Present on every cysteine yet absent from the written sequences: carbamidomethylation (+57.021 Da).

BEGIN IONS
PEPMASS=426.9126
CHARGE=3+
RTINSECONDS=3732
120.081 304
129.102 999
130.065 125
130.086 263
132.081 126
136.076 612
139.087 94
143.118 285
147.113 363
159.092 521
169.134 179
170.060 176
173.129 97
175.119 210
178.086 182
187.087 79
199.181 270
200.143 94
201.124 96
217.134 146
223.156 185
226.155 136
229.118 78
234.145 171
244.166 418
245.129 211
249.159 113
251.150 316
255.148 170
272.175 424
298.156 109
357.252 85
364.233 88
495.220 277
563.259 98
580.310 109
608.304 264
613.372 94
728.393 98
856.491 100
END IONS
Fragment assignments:
- y1-H2O, 129.10
- y1-NH3, 130.09
- y1, 147.11
- Imm-W, 159.09
- y2-H2O, 226.16
- y2, 244.17
- b2-NH3, 298.16
- y3, 357.25
- int LHL, 364.23
- int DELH, 495.22
Candidates: {"KWIDELHLPK": "65%", "something unlisted": "35%"}
Neutral mass: 1277.716 Da

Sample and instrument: enzyme=trypsin. Tandem mass spectra were obtained on Q Exactive by means of HCD fragmentation.